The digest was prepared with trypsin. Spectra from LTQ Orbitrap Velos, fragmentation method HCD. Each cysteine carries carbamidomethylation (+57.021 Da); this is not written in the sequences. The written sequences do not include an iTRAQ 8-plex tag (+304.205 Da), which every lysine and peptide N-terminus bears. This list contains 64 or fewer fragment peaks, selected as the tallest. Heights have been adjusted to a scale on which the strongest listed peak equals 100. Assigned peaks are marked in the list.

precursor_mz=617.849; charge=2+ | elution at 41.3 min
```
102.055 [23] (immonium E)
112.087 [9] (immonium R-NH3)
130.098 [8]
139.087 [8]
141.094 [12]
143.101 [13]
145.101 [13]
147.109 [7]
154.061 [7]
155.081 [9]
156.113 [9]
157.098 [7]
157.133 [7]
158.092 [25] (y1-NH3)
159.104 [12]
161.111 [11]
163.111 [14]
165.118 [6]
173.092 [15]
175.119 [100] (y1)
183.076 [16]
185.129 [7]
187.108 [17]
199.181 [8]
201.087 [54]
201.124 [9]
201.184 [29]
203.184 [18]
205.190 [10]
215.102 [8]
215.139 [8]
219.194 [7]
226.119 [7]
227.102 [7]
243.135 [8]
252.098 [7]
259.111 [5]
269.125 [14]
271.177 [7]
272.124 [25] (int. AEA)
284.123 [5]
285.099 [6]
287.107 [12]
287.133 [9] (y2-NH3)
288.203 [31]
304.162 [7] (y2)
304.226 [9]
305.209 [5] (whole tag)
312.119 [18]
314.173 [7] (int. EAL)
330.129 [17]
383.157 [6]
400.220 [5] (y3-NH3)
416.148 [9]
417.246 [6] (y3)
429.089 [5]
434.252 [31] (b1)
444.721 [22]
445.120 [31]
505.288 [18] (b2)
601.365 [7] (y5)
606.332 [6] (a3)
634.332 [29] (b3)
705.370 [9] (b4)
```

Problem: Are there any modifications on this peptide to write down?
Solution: None to report.

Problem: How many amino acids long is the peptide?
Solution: 8 amino acid residues.

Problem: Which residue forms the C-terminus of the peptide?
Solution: Arginine (R)

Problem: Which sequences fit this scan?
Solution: EAEALIER (prob. 99%)

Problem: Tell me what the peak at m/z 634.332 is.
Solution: The m/z 634.332 peak is b3, meaning the first 3 residues (EAE), charge 1+.